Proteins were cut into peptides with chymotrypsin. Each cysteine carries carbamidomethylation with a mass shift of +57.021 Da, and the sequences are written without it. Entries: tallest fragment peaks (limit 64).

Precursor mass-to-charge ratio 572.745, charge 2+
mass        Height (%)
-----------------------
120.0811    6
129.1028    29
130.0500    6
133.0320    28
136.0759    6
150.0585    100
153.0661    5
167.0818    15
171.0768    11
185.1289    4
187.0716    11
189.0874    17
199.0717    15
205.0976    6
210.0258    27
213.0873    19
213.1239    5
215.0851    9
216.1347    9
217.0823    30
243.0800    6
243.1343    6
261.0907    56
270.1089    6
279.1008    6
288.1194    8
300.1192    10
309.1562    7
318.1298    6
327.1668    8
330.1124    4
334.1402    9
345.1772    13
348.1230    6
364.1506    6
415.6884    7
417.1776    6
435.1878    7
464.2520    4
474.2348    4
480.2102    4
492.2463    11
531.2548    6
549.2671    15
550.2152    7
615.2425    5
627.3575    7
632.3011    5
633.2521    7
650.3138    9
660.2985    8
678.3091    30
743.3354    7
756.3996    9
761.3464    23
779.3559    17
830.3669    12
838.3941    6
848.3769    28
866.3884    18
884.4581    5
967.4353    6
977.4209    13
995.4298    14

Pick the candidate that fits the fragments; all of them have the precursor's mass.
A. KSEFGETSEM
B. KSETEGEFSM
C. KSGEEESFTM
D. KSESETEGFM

Option A: KSEFGETSEM. For the b and y ions, the match counts are 10 for A, 6 for B, 3 for C and 5 for D.

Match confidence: confident
Annotation: 120.0811 -> imm(F), 150.0585 -> y1, 171.0768 -> internal TS-18, 187.0716 -> internal GE, 189.0874 -> internal TS, 199.0717 -> internal SE-18, 205.0976 -> internal FG, 216.1347 -> b2, 217.0823 -> internal SE, 261.0907 -> y2-18, 270.1089 -> internal GET-18, 279.1008 -> y2, 288.1194 -> internal GET, 300.1192 -> internal ETS-18, 318.1298 -> internal ETS, 327.1668 -> b3-18, 334.1402 -> internal EFG, 345.1772 -> b3, 348.1230 -> y3-18, 364.1506 -> internal SEF, 435.1878 -> internal FGET, 464.2520 -> a4, 474.2348 -> b4-18, 492.2463 -> b4, 531.2548 -> b5-18, 549.2671 -> b5, 650.3138 -> a6, 660.2985 -> b6-18, 678.3091 -> b6, 761.3464 -> b7-18, 779.3559 -> b7, 838.3941 -> a8, 848.3769 -> b8-18, 866.3884 -> b8, 967.4353 -> a9, 977.4209 -> b9-18, 995.4298 -> b9